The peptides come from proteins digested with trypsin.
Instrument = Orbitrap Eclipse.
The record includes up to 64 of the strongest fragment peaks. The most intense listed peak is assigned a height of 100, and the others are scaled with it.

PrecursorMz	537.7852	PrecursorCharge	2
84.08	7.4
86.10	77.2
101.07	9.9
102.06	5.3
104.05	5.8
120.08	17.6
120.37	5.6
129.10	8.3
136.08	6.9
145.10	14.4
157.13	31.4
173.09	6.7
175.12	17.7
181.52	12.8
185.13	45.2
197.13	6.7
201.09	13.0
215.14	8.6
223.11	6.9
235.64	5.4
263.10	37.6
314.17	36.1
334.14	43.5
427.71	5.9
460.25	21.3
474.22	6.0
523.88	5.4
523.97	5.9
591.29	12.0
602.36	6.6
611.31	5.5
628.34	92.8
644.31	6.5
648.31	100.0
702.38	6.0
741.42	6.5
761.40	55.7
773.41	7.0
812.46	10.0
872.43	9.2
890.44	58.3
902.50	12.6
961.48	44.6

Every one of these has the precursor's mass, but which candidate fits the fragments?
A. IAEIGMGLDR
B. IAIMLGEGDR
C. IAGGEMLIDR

A, namely IAEIGMGLDR. Matched b and y ions stand at 9 for A, 4 for B and 4 for C.

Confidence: confident
Peaks accounted for:
m/z 86.10: imm L/I
m/z 102.06: imm E
m/z 104.05: imm M
m/z 157.13: a2
m/z 173.09: internal AE-CO
m/z 175.12: y1
m/z 185.13: b2
m/z 201.09: internal AE
m/z 314.17: b3
m/z 460.25: y4
m/z 591.29: y5
m/z 648.31: y6
m/z 761.40: y7
m/z 872.43: y8-H2O
m/z 890.44: y8
m/z 961.48: y9
Likely co-fragmented peptide: FDALPGVEAR, 2+, precursor 537.78. Ions: b2 263.10, b3 334.14, y6 628.34, y7 741.42, y8 812.46